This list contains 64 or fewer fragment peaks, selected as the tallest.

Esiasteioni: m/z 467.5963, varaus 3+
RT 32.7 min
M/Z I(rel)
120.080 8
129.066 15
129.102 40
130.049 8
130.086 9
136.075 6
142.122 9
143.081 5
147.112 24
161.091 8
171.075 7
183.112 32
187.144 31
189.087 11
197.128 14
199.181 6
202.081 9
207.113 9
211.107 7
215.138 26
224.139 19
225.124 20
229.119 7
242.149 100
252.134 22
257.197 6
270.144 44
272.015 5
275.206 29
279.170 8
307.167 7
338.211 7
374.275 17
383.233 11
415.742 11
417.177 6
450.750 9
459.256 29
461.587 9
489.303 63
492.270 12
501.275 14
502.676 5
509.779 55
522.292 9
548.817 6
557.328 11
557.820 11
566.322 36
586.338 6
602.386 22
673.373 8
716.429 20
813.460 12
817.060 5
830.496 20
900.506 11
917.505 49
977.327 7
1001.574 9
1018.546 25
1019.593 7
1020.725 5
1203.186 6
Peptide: (ac)-NILTSNNIDVKK, probability 99%
Monoisotopic mass: 1399.7671 Da
Mass error: -0.0 ppm
Protein match: Apolipoprotein D (APOD, P05090)
Neutral mass: 1399.767 Da
Order not shown by the fragments: N1-I2
Fragment matches:
147.112	y1
275.206	y2
374.275	y3
489.303	y4
602.386	y5
716.429	y6
415.742	y7²⁺
917.505	y8
459.256	y8²⁺
1018.546	y9
509.779	y9²⁺
566.322	y10²⁺
270.144	b2
129.102	y1-H2O
130.086	y1-NH3
257.197	y2-H2O
252.134	b2-H2O
129.066	a1
242.149	a2
161.091	internal-TS-CO
171.075	internal-TS-H2O
187.144	internal-LT-CO
189.087	internal-TS
197.128	internal-LT-H2O
202.081	internal-SN
215.138	internal-LT
229.119	internal-ID

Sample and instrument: Source organism: Homo sapiens. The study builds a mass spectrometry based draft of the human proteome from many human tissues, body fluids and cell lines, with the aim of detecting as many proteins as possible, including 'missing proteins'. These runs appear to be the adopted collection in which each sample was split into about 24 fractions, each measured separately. Proteolytic enzyme: trypsin. Fragmentation by HCD.